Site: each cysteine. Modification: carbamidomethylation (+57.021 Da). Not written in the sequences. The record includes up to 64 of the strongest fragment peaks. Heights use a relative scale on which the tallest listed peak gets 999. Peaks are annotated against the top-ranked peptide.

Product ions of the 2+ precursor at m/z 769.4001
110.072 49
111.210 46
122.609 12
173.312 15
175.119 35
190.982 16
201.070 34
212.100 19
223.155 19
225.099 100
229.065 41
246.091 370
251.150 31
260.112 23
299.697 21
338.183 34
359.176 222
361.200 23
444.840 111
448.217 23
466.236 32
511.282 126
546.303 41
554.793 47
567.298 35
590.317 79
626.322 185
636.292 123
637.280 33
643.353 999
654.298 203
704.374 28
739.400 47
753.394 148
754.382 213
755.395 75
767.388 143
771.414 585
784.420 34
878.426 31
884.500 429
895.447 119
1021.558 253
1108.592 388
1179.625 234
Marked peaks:
imm(H)	110.072
y1	175.119
internal HI-CO	223.155
internal SH	225.099
b2-NH3	229.065
b2	246.091
internal HI	251.150
internal SHI	338.183
b3	359.176
y9++	511.282
y5	546.303
y10++	554.793
y11++	590.317
y6-NH3	626.322
b6-H2O	636.292
b6-NH3	637.280
y6	643.353
b6	654.298
y7-NH3	754.382
b7	767.388
y7	771.414
b8-NH3	878.426
y8	884.500
b8	895.447
y9	1021.558
y10	1108.592
y11	1179.625
ID: MNLASHIQPGTVNR
Chance of being right: 0.99
Also possible: -
PTMs: none
Elemental formula: C64H108N22O20S
Calculated mass: 1536.7831 Da
Explained intensity: 87%
Bonds covered: 9 of 13
Precursor neutral mass: 1536.786 Da

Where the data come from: Biological source: Homo sapiens. The technique used to fragment the peptides was HCD.